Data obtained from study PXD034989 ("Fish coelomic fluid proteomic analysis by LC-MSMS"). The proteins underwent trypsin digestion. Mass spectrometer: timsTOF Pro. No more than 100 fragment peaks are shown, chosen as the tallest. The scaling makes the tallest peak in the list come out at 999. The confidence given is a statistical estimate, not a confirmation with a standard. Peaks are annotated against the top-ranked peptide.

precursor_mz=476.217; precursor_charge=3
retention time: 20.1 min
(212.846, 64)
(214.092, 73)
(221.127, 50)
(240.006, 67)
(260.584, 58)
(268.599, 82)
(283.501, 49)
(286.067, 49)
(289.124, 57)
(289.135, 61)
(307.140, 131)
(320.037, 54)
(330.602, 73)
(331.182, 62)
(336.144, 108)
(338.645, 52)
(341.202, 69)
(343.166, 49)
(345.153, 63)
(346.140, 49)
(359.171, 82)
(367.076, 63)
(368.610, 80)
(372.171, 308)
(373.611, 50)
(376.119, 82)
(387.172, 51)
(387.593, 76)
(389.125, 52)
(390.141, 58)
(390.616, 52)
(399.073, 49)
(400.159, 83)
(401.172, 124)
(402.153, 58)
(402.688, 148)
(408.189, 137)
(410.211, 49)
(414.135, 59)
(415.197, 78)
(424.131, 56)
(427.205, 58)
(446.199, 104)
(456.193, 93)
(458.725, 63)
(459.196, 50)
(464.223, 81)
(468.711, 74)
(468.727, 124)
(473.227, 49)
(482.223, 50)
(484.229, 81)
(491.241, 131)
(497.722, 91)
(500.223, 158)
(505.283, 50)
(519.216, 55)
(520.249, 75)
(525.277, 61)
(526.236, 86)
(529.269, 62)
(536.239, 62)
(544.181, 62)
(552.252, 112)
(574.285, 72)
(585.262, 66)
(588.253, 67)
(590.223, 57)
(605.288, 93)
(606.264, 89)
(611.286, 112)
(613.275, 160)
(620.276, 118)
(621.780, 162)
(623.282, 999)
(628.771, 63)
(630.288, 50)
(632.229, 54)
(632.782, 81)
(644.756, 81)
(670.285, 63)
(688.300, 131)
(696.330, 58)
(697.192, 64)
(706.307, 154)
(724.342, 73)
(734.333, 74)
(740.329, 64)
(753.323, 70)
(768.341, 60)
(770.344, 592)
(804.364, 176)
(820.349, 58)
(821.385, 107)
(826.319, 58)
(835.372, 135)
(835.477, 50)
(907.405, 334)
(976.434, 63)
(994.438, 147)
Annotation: y2 at 307.14, y3 at 408.19, y5 at 623.28, y6 at 770.34, y7 at 907.41, y8 at 994.44, y8(2+) at 497.72, y10(2+) at 621.78, b7 at 804.36, b7(2+) at 402.69, b8(2+) at 446.20, y4-NH3 at 519.22, y6-NH3 at 753.32, y8-H2O at 976.43, b4-H2O at 415.20, internal QTC[+57.0215] at 390.14, internal SHFS at 459.20, internal HFSQ at 500.22
Possible identities:
* SPTFSHFSQTC[+57.0215]K	high
Formula: C62H91N17O20S; Theoretical neutral mass: 1425.6347 Da; Intensity explained: 36%; Bond coverage: 8 of 11; Protein match: trypsin (LOC113041663, A0A6P6J7B0); Location: 111-122; Precursor neutral mass: 1425.629 Da